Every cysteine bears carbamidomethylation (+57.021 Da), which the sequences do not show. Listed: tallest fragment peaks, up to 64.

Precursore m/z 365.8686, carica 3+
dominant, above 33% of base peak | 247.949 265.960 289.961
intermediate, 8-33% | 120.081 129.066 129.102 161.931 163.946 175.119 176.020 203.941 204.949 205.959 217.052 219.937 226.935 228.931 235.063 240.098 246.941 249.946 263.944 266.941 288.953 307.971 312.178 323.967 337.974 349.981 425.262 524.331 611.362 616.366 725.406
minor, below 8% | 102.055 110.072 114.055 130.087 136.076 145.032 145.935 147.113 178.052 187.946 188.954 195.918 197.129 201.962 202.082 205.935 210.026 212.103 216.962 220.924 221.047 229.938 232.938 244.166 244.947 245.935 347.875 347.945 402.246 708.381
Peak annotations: 175.119 = y1 +R, 312.178 = y2 +H, 425.262 = y3 +L, 524.331 = y4 +V, 611.362 = y5 +S, 725.406 = y6 +N, 708.381 = y6-NH3, 240.098 = b2-H2O, 102.055 = a1, 110.072 = H immonium
Interpretation: EQINSVLHR (99%)
Mods: none; Formula: C46H78N16O15; Theoretical neutral mass: 1094.5833 Da; Intensity explained: 15%; Backbone bonds with an ion: 6 of 8; Neutral mass: 1094.584 Da; Order not fixed by the main ion series: E1-I3

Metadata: The protease used was trypsin. Fragments with a clear isotope pattern were recalculated as singly charged ions.